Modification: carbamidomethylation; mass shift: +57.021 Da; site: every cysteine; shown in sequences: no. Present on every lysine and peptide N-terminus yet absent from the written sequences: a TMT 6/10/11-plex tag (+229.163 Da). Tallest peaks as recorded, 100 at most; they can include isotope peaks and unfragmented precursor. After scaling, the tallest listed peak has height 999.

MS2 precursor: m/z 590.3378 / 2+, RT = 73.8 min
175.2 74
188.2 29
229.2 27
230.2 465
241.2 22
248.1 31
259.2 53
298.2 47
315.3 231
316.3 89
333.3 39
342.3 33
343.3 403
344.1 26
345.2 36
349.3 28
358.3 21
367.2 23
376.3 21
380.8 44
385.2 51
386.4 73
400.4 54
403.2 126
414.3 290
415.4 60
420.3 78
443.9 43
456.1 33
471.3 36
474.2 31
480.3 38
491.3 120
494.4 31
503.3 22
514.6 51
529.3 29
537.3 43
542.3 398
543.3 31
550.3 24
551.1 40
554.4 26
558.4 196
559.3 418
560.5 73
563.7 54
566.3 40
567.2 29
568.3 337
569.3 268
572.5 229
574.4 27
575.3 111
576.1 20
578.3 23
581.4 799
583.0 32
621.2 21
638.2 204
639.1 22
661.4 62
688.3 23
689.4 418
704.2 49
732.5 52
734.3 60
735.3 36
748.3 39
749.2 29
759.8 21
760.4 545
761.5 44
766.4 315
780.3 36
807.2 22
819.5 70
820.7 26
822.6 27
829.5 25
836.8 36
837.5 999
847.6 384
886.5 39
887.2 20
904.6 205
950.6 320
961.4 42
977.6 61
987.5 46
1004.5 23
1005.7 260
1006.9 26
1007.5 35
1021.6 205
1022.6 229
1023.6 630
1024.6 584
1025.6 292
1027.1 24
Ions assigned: 175.2 -> y1, 333.3 -> y3, 420.3 -> y4, 491.3 -> y5, 638.2 -> y6, 766.4 -> y7, 837.5 -> y8, 343.3 -> b1, 414.3 -> b2, 542.3 -> b3, 689.4 -> b4, 760.4 -> b5, 847.6 -> b6, 904.6 -> b7, 1005.7 -> b8, 403.2 -> y4-NH3, 474.2 -> y5-NH3, 829.5 -> b6-H2O, 886.5 -> b7-H2O, 987.5 -> b8-H2O, 315.3 -> a1, 386.4 -> a2, 581.4 -> prec-H2O++, 415.4 -> b2 isotope, 543.3 -> b3 isotope, 639.1 -> y6 isotope, 761.5 -> b5 isotope, 1006.9 -> b8 isotope
Assignment: LAQFASGTR
Confidence: firm, 99%
Mods: only the fixed ones | Molecular formula: C49[13C]4H87N14[15N]O15 | Theoretical neutral mass: 1178.6611 Da | Error: -0.0 ppm | Source protein: ethanolamine-phosphate cytidylyltransferase (PAPYR_1898, A0ABQ8URJ4) | Protein positions: 192-200 | Organism: Paratrimastix pyriformis | Neutral mass: 1178.661 Da

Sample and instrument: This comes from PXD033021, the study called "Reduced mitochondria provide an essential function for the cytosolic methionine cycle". Material from Paratrimastix pyriformis was analysed. Sample details: material: cells; tmt channels: differential centrifugation subcellular fractions (LOPIT). Peptides were produced with trypsin as the protease. Acquisition: CID on Orbitrap Fusion. Expect fragment mass errors of up to 0.5 m/z.